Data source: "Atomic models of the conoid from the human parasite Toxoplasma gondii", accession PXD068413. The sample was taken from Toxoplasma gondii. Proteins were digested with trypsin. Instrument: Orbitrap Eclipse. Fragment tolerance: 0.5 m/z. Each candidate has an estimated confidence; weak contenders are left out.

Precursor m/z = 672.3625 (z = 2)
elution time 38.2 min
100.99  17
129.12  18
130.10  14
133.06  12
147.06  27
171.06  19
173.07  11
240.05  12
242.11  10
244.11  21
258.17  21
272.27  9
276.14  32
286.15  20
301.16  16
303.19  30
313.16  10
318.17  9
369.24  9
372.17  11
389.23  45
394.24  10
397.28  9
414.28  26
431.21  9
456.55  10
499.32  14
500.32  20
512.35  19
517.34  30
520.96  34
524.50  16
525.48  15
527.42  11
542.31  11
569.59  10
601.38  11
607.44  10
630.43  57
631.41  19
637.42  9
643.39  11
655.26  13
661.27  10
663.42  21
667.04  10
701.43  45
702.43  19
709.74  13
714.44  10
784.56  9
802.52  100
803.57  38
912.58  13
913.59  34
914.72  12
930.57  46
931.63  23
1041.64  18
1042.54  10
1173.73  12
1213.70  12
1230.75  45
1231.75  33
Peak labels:
802.52 y7
630.43 y5
930.57 y8
389.23 y3
1230.75 y11
701.43 y6
803.57 y7 iso1
520.96 y9-H2O(2+)
1231.75 y11 iso1
276.14 y2
517.34 y4
147.06 y1
414.28 b4
931.63 y8 iso1
663.42 precursor-H2O(2+)
258.17 a3 or y2-H2O
286.15 b3
500.32 y4-NH3
702.43 y6 iso1
631.41 y5 iso1
171.06 b2
129.12 y1-H2O
499.32 y4-H2O
912.58 y8-H2O
1173.73 y10
643.39 b6
542.31 b5
714.44 b7
397.28 b4-NH3
Peptide matches:
#1 IGDQQTALQLEK (99%)
Mods: none
Formula: C57H98N16O21
Calculated mass: 1342.7092 Da
Matched intensity: 64%
Measured neutral mass: 1342.710 Da
Residues the ladder does not order: none